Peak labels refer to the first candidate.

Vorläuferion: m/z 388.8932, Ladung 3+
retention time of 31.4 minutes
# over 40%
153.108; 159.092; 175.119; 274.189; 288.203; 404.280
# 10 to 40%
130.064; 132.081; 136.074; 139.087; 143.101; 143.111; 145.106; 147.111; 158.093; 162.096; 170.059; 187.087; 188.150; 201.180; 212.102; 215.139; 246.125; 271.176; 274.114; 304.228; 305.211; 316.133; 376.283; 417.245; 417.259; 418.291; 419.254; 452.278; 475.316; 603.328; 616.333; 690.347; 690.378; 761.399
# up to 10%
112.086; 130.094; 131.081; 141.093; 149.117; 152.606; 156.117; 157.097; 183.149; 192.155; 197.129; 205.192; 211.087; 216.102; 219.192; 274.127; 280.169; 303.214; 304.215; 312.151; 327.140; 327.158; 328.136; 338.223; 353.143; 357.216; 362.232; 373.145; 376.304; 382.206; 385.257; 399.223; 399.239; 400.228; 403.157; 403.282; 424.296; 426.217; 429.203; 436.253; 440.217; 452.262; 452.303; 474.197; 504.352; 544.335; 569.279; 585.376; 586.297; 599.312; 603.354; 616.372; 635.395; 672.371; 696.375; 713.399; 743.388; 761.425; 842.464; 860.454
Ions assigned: immonium R-NH3 112.09, y1-NH3 158.09, immonium W 159.09, y1 175.12, y2-NH3 271.18, y2 288.20, intact tag 305.21, a1 376.28, y3-H2O 399.24, b1 404.28, y3 417.25, internal ASWE 474.20, b2 475.32, b3-H2O 544.34, y4-NH3 586.30, y4 603.33, y5 690.35, y6-H2O 743.39, y6 761.40
Call: (itraq8)-VASWELR
ID confidence: high, 99%
Modified residues: an iTRAQ 8-plex tag on the N-terminus; Error: -2.4 ppm; Matched intensity: 37%; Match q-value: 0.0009; Observed mass: 1163.658 Da; Order not shown by the fragments: none

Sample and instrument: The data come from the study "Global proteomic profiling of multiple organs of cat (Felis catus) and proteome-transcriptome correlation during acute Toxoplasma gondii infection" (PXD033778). Organism(s): Felis catus. Sample conditions: time: 7 days post-infection. The digestion used trypsin. Mass spectrometer used: TripleTOF 5600.